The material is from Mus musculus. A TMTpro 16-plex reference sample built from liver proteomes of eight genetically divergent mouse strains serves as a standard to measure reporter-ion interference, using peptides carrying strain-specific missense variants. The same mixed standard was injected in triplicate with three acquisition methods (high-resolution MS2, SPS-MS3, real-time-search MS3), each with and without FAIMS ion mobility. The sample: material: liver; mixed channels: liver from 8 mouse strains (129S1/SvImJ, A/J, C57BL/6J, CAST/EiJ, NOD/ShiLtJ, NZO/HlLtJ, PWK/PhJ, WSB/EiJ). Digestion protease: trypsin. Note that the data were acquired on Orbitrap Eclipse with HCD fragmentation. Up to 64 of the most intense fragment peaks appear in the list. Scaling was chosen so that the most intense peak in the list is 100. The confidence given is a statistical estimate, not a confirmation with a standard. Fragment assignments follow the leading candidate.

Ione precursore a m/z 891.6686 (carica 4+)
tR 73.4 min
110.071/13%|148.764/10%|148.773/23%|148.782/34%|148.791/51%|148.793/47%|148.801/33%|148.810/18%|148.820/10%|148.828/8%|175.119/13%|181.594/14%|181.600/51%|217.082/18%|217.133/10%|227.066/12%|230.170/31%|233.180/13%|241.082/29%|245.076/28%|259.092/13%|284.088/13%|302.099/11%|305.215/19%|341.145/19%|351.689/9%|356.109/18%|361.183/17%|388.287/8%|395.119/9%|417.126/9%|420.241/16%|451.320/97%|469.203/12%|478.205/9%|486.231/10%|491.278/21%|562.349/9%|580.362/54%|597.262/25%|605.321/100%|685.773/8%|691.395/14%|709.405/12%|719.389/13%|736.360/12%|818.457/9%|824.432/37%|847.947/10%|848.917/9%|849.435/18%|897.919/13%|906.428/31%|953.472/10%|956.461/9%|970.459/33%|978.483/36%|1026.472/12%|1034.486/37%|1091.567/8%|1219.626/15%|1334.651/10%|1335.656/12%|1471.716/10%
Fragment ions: 451.320: y1 | 580.362: y2 | 709.405: y3 | 824.432: y4 | 953.472: y5 | 491.278: b2 | 605.321: b3 | 849.435: b5 | 978.483: b6 | 1091.567: b7 | 1219.626: b8 | 1334.651: b9 | 1471.716: b10 | 736.360: b10^2 | 848.917: b12^2 | 906.428: b13^2 | 970.459: b14^2 | 1034.486: b15^2 | 562.349: y2-H2O | 691.395: y3-H2O | 897.919: b13-NH3^2 | 217.082: int(DE-CO) | 227.066: int(DE-H2O) | 241.082: int(EE-H2O) | 245.076: int(DE) | 259.092: int(EE) | 284.088: int(EGD-H2O) | 302.099: int(EGD) | 341.145: int(ENP) | 469.203: int(PQDQ) | 478.205: int(QDHP) | 597.262: int(PQDQQ) | 110.071: imm(H) | 305.215: intact tag | 1335.656: b9 iso1
Proposed sequence: [TMTpro]-GENPFEIQDHPQDQQIEGDEEDEEK[TMTpro] (99%)
Elemental formula: C138[13C]14H229N35[15N]4O59; Precursor error: -0.4 ppm; Explained intensity: 61%; Backbone bonds with an ion: 17 of 24; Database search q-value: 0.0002